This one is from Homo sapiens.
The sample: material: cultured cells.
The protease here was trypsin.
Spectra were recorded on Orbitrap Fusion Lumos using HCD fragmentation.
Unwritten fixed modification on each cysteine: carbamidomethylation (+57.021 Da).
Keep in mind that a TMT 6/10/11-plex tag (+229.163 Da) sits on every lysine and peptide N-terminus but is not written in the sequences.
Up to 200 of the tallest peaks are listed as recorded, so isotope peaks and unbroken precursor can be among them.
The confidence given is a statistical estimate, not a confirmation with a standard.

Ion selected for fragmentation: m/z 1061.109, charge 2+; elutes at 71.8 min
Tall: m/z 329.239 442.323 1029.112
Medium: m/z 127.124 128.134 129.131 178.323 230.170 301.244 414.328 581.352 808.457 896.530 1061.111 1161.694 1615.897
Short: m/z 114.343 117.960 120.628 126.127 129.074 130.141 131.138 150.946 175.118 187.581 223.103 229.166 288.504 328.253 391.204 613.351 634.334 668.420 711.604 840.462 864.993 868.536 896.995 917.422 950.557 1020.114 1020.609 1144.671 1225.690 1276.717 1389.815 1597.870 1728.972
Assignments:
- tag reporter, 126.127
- tag reporter, 127.124
- tag reporter, 128.134
- tag reporter, 129.131
- tag reporter, 130.141
- tag reporter, 131.138
- y1, 175.118
- intact tag, 230.170
- a1, 301.244
- b1, 329.239
- a2, 414.328
- b2, 442.323
- y9-64(2+), 581.352
- y9(2+), 613.351
- y6-64, 634.334
- b4, 668.420
- y13-64(2+), 808.457
- y13(2+), 840.462
- b12(2+), 864.993
- a6, 868.536
- b6, 896.530
- y14(2+), 896.995
- p-64(2+), 1029.112
- p(2+), 1061.111
- y9-64, 1161.694
- y9, 1225.690
- y10-64, 1276.717
- y13-64, 1615.897
Peptide matches:
1. VIPELN[Deamidated]GKLTGM[Oxidation]AFR (likely, 70%)
2. something else (unlikely, 30%)
Observed mass: 2120.203 Da